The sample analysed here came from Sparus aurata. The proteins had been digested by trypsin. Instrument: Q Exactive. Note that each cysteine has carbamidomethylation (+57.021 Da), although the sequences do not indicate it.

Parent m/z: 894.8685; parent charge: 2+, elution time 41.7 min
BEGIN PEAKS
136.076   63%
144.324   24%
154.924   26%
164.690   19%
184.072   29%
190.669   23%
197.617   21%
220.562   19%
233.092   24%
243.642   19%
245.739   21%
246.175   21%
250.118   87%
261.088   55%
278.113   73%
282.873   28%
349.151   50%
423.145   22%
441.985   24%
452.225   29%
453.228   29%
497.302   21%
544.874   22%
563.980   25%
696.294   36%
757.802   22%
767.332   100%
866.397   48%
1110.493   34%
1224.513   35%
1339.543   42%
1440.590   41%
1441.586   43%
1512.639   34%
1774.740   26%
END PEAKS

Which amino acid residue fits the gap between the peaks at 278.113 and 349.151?
The residue mass of alanine (A) is 71.037, which matches the gap of 71.038.

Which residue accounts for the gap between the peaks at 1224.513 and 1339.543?
Measured gap 115.030 versus residue mass 115.027: a match to aspartate (D).

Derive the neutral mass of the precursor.
1787.722 Da. Working: subtract the proton mass 1.00728 from the m/z, then multiply by 2.

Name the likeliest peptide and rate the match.
1. NYATDDDQVAEDNYR [99%]

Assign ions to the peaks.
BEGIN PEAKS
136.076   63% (imm Y)
144.324   24% (?)
154.924   26% (?)
164.690   19% (?)
184.072   29% (?)
190.669   23% (?)
197.617   21% (?)
220.562   19% (?)
233.092   24% (?)
243.642   19% (?)
245.739   21% (?)
246.175   21% (?)
250.118   87% (a2)
261.088   55% (b2-NH3)
278.113   73% (b2)
282.873   28% (?)
349.151   50% (b3)
423.145   22% (?)
441.985   24% (?)
452.225   29% (y3)
453.228   29% (?)
497.302   21% (?)
544.874   22% (?)
563.980   25% (?)
696.294   36% (y5)
757.802   22% (?)
767.332   100% (y6)
866.397   48% (y7)
1110.493   34% (?)
1224.513   35% (y10)
1339.543   42% (y11)
1440.590   41% (y12)
1441.586   43% (y12 13C)
1512.639   34% (?)
1774.740   26% (?)
END PEAKS

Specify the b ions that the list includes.
b2 and b3.

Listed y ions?
y3, y5, y6, y7, y10, y11 and y12.

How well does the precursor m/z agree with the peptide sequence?
Expected m/z 894.8690; deviation -0.6 ppm.